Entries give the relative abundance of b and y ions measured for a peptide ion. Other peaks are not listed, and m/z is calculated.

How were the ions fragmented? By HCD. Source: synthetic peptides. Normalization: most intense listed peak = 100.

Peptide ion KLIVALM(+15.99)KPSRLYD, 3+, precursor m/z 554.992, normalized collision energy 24
134.045 2 y1
242.186 12 b2
297.108 3 y2
319.734 1 b6++
355.270 9 b3
375.693 12 y6++
393.251 3 b7++
439.740 5 y7++
454.339 6 b4
457.299 4 b8++
505.825 1 b9++
513.258 6 y8++
525.376 6 b5
569.800 6 y9++
605.318 17 y10++
638.460 11 b6
653.325 3 y5
654.853 40 y11++
683.934 2 b12++
711.395 100 y12++
750.378 54 y6
765.465 3 b13++
767.937 92 y13++
785.495 11 b7
878.473 6 y7
913.590 2 b8
1025.508 3 y8
1209.630 1 y10

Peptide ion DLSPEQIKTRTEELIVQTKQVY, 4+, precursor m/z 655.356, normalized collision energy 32
182.081 100 y1
229.118 51 b2
281.150 9 y2
316.150 17 b3
383.708 3 y6++
409.208 6 y3
433.243 3 y7++
537.303 11 y4
635.344 2 b11++
638.351 24 y5
699.865 2 b12++
737.406 15 b19+++
764.386 27 b13++
766.409 24 y6
768.425 18 y19+++
780.092 9 b20+++
783.388 5 b7
797.436 25 y20+++
813.115 5 b21+++
820.928 40 b14++
865.478 13 y7
877.470 27 b15++
918.515 6 y15++
927.004 7 b16++
991.034 6 b17++
1039.086 3 y17++
1041.557 4 b18++
1105.605 4 b19++

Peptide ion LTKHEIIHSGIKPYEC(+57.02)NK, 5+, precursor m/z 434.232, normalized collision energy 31
147.113 43 y1
215.139 17 b2
261.156 5 y2
324.859 5 b8+++
399.197 9 y10+++
405.676 42 y6++
421.186 16 y3
444.884 15 y11+++
469.724 11 y7++
482.578 7 y12+++
486.785 8 b8++
520.273 7 y13+++
550.229 20 y4
554.776 9 y9++
558.812 9 b10++
563.287 11 y14+++
598.292 57 y10++
608.974 100 y15+++
666.822 14 y11++
713.292 20 y5
722.420 12 b6
723.364 8 y12++
779.906 11 y13++
810.345 73 y6
938.440 6 y7